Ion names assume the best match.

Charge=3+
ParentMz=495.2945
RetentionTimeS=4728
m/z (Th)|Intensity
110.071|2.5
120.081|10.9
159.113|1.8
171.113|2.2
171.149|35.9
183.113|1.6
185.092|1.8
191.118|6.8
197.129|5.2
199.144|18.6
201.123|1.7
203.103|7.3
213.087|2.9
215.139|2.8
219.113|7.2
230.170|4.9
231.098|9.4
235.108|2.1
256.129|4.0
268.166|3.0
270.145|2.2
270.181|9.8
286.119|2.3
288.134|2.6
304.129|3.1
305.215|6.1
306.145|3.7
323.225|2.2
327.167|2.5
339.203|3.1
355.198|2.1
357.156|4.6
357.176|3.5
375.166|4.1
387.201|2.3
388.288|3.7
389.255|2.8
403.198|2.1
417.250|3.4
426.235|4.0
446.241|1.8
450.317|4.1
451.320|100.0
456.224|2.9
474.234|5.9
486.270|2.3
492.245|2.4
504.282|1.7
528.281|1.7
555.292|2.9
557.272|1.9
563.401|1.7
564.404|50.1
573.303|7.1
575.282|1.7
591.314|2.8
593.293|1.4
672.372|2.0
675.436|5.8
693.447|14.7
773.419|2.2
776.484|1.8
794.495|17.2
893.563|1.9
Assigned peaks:
y1 451.320
y2 564.404
y3 693.447
y4 794.495
y5 893.563
b2 199.144
b3 270.181
b4 417.250
b5 504.282
b6 591.314
y3-18 675.436
y4-18 776.484
b5-18 486.270
b6-18 573.303
b7-18 672.372
b8-18 773.419
a2 171.149
a4 389.255
internal VA 171.113
internal VT-18 183.113
internal AF-28 191.118
internal VT 201.123
internal TE-28 203.103
internal TE-18 213.087
internal AF 219.113
internal TE 231.098
internal FS 235.108
internal AFS-18 288.134
internal AFS 306.145
immonium F 120.081
cleaved tag 305.215
Best candidate: VVAFSSVTELK[TMTpro] (firm, 99%)
Modified residues: a TMTpro tag on K11
Formula: C62[13C]7H115N13[15N]2O20
Calculated monoisotopic mass: 1482.8618 Da
Precursor error: -0.1 ppm
Organism: Rattus norvegicus
Order not shown by the fragments: none

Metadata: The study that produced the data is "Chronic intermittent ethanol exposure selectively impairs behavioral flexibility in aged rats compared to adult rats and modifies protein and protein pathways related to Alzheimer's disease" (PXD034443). Organism: Rattus norvegicus. Enzymatic digestion was performed using trypsin. The data come from Q Exactive HF.